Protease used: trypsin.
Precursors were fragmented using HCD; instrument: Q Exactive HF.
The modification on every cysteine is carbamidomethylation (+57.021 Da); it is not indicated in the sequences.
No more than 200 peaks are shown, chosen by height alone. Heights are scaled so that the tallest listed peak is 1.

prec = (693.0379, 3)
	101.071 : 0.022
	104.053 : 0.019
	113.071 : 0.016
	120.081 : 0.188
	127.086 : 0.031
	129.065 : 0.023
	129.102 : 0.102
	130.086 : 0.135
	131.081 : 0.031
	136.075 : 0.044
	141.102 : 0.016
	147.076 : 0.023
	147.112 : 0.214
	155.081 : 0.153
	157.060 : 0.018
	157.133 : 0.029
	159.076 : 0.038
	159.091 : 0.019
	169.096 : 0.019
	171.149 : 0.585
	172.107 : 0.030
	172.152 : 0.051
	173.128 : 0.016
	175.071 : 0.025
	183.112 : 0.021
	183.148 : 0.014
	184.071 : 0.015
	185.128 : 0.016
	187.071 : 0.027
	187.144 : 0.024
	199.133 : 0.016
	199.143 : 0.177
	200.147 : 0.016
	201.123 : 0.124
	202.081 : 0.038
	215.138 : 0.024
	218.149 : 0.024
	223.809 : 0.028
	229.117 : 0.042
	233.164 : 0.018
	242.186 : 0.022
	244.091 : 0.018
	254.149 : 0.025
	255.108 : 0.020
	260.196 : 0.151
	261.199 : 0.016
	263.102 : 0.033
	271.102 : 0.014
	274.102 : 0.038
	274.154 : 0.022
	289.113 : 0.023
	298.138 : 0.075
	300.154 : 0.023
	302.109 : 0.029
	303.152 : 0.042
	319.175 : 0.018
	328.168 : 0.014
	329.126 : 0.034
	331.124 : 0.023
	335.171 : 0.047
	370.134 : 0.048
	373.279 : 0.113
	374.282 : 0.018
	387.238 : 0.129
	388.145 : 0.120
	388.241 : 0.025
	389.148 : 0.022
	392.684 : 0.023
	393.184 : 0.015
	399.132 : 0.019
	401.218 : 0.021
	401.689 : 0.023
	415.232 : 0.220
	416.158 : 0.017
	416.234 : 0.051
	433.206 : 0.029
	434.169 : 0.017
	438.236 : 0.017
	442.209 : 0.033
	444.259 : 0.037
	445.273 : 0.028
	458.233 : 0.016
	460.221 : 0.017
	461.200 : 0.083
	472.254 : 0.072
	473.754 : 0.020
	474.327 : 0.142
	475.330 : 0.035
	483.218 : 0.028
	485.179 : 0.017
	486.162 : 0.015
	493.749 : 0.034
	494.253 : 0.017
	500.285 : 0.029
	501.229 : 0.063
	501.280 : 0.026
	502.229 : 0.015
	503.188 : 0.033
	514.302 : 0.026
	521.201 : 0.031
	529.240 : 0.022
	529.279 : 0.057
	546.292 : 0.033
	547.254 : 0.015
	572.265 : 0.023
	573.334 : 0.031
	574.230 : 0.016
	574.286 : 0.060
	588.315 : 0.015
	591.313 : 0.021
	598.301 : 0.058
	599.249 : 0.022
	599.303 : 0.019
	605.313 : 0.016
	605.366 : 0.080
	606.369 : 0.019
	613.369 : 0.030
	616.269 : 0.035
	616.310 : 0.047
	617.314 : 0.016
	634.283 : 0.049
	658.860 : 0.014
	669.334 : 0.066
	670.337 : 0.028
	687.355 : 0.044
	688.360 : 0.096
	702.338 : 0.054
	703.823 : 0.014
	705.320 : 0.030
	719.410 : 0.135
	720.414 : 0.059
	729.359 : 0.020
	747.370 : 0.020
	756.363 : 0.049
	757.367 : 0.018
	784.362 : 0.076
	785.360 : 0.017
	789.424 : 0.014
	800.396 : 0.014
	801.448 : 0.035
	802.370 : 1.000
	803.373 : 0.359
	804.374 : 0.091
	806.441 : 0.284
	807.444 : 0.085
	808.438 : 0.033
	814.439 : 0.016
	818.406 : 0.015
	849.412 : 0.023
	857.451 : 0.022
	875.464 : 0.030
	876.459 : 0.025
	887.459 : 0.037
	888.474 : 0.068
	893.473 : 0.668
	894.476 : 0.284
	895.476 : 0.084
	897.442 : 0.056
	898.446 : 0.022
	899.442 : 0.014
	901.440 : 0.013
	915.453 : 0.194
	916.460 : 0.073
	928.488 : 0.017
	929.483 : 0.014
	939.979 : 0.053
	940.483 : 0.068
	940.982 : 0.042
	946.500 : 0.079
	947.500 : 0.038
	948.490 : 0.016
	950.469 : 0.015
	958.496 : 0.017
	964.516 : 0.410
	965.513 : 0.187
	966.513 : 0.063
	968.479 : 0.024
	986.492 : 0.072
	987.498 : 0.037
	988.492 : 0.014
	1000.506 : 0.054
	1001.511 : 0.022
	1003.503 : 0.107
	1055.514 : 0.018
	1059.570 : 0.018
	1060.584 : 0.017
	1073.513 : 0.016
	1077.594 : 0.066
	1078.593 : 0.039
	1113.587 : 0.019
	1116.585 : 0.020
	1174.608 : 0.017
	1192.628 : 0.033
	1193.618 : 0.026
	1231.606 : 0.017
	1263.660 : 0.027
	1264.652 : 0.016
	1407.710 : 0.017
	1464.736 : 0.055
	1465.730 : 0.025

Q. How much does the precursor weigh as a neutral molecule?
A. M = (m/z − 1.00728) × 3 = 2076.092 Da.

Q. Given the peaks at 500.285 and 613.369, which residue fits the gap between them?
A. Delta = 113.084; match: leucine or isoleucine (L/I) (residue mass 113.084).

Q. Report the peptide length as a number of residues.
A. The peptide has 21 residues.

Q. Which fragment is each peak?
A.
104.053	Imm-M
120.081	Imm-F
127.086	internal PG-CO
129.102	y1-H2O
130.086	y1-NH3
131.081	internal SA-CO
147.076	internal SS-CO
147.112	y1
155.081	internal PG
157.060	internal SS-H2O
157.133	internal LA-CO
159.076	internal SA
171.149	a2
172.152	a2 iso1
175.071	internal SS
184.071	internal SN-H2O
185.128	internal LA
187.071	internal AD
187.144	y3²⁺
199.143	b2
200.147	b2 iso1
201.123	internal DL-CO
202.081	internal SN
215.138	internal TL
229.117	internal DL
242.186	y2-H2O
254.149	internal VPG
260.196	y2
261.199	y2 iso1
271.102	internal SSN-H2O
274.102	internal SAD
289.113	internal SSN
300.154	internal ADL
331.124	internal GSAD
373.279	y3
374.282	y3 iso1
401.218	internal VPGF
415.232	internal PGFL
416.234	internal PGFL iso1
434.169	internal SNMT
438.236	y8-H2O²⁺
460.221	internal NMTL
472.254	internal PGFLG
473.754	y9-H2O²⁺
474.327	y4
475.330	y4 iso1
500.285	b5
529.279	internal PGFLGG
605.366	y5
606.369	y5 iso1
613.369	b6
687.355	prec-NH3³⁺
719.410	y6
720.414	y6 iso1
806.441	y7
807.444	y7 iso1
814.439	b9
875.464	y8-H2O
893.473	y8
894.476	y8 iso1
895.476	y8 iso2
939.979	y19²⁺
940.483	y19²⁺ iso1
940.982	y19²⁺ iso2
946.500	y9-H2O
947.500	y9-H2O iso1
964.516	y9
965.513	y9 iso1
966.513	y9 iso2
1000.506	b11
1001.511	b11 iso1
1077.594	y10
1078.593	y10 iso1
1113.587	b12
1174.608	y11-H2O
1192.628	y11
1263.660	y12
1407.710	y14
1464.736	y15
1465.730	y15 iso1

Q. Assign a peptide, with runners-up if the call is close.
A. {"VVPGFLGGSADLASSNMTLLK": 0.99}

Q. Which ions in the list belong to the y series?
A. y1, y2, y3, y4, y5, y6, y7, y8, y9, y10, y11, y12, y14, y15 and y19.

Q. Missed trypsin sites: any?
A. Missed sites: 0.

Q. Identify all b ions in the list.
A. b2, b5, b6, b9, b11 and b12.

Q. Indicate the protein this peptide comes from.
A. Transketolase-1, chloroplastic (TKL-1, Q8RWV0, Arabidopsis thaliana), residues 447 to 467; the same sequence is also encoded elsewhere (other genes: 1).